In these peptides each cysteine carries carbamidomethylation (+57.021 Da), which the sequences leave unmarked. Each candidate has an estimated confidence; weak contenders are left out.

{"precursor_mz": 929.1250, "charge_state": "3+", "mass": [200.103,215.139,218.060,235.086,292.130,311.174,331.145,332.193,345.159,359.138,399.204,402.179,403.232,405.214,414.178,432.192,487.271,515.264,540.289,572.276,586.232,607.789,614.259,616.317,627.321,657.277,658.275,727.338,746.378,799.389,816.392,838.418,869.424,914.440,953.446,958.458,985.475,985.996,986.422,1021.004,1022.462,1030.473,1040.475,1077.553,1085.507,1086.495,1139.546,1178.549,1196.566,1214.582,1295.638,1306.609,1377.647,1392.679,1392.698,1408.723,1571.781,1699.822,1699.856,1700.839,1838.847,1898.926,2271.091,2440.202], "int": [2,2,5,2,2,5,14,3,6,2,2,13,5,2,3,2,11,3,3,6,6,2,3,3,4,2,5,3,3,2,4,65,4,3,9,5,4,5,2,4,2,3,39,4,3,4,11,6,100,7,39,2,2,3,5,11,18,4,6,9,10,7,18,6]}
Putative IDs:
1. ALCGLTEAAAQGAYLVGVSDPNSHAGQK: secure
Elemental formula: C118H189N35O41S; Explained intensity: 81%; Protein: Talin-1 isoform X1 (tln1, A0A8M2B1K5); Location: 1450-1477; Order not fixed by the main ion series: A1-C3, G12-A13, P21-N22, G26-K28
Peak labels: {"y3": 332.193, "y4": 403.232, "y5": 540.289, "y6": 627.321, "y8": 838.418, "y9": 953.446, "y10": 1040.475, "y11": 1139.546, "y12": 1196.566, "y13": 1295.638, "y14": 1408.723, "y15": 1571.781, "y17": 1699.856, "y18^2": 914.440, "y19": 1898.926, "y20^2": 985.475, "y21^2": 1021.004, "y23": 2271.091, "b3": 345.159, "b4": 402.179, "b5": 515.264, "b6": 616.317, "b8": 816.392, "b10": 958.458, "b13": 1214.582, "b14": 1377.647, "y10-H2O": 1022.462, "y12-H2O": 1178.549, "b7-H2O": 727.338, "b9-H2O": 869.424, "a5": 487.271, "int AQ": 200.103, "int LT": 215.139, "int CG": 218.060, "int GAY": 292.130, "int LCG": 331.145, "int GAYL": 405.214, "int CGLT": 432.192}

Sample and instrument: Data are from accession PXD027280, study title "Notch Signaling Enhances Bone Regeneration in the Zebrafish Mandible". The sample originates from Danio rerio. Sample conditions: material: regenerating mandible tissue. The proteins underwent trypsin digestion. Mass spectrometer: Q Exactive HF. Peaks come from MaxQuant's processed lists, in which most multiply charged fragments are given as 1+.